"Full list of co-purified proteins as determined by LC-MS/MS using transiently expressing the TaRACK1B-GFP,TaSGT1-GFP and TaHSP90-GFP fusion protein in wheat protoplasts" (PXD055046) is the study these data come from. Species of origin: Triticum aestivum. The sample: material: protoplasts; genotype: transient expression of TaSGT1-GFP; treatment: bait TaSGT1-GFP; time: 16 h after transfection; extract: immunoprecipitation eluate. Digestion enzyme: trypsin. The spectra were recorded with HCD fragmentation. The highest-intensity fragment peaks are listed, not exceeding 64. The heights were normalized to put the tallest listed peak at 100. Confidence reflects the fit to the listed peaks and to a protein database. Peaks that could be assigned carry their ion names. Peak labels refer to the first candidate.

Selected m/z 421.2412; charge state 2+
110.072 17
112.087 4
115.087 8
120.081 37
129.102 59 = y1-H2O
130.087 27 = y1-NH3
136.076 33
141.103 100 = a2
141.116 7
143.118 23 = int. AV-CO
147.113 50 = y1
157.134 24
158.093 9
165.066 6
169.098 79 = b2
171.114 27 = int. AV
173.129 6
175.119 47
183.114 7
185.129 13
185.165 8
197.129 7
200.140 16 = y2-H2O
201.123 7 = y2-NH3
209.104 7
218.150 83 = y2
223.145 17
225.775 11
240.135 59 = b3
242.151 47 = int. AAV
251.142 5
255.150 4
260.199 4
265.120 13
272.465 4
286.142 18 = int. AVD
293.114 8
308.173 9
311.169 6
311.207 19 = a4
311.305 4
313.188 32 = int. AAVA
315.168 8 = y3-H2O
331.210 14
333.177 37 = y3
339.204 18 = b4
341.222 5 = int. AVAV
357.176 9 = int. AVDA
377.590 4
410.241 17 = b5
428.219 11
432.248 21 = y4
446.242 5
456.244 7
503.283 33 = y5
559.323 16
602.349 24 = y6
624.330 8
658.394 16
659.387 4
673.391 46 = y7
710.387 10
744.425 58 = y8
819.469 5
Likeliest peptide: PAAVAVDAK
P(correct): 0.99
Modifications: none
Precursor mass error: -3.2 ppm
Intensity explained: 68%
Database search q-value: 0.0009
Species: Triticum aestivum
Neutral mass: 840.468 Da
Stretches of unproven order: none